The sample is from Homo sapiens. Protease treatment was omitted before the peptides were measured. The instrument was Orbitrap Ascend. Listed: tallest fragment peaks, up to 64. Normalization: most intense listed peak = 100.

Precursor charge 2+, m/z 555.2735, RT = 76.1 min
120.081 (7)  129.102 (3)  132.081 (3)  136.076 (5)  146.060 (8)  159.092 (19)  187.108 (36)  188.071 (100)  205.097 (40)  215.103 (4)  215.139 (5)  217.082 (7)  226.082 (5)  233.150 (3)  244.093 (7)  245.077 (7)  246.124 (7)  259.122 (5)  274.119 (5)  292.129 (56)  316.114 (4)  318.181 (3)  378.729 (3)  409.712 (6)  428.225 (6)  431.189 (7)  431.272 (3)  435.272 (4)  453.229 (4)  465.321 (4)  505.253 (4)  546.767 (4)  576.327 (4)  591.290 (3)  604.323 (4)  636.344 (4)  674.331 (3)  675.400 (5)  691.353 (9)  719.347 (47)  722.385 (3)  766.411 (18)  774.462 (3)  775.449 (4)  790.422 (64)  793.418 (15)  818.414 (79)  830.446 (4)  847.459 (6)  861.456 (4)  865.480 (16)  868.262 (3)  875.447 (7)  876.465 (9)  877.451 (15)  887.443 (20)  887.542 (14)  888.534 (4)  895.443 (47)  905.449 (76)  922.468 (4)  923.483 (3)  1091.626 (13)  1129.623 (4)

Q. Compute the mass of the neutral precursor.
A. Multiplying (m/z − 1.00728) by 2 gives a neutral mass of 1108.532 Da.

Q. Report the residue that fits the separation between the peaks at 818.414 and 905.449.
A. The separation is 87.035, consistent with serine (S) at residue mass 87.032.

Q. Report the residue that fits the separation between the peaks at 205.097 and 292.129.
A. Taking the difference yields 87.032, in agreement with serine (S), residue mass 87.032.

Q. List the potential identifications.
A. DVGRYQVSW
Estimated probability: 99%

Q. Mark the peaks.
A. {"136.08": "Y immonium", "159.09": "W immonium", "187.11": "a2", "205.10": "y1", "215.10": "b2", "274.12": "y2-H2O", "292.13": "y2", "409.71": "b7++", "428.23": "b4", "453.23": "b8++", "505.25": "GRYQ internal", "591.29": "b5", "691.35": "a6", "719.35": "b6", "790.42": "a7", "818.41": "b7", "877.45": "a8", "887.44": "b8-H2O", "895.44": "y7", "905.45": "b8"}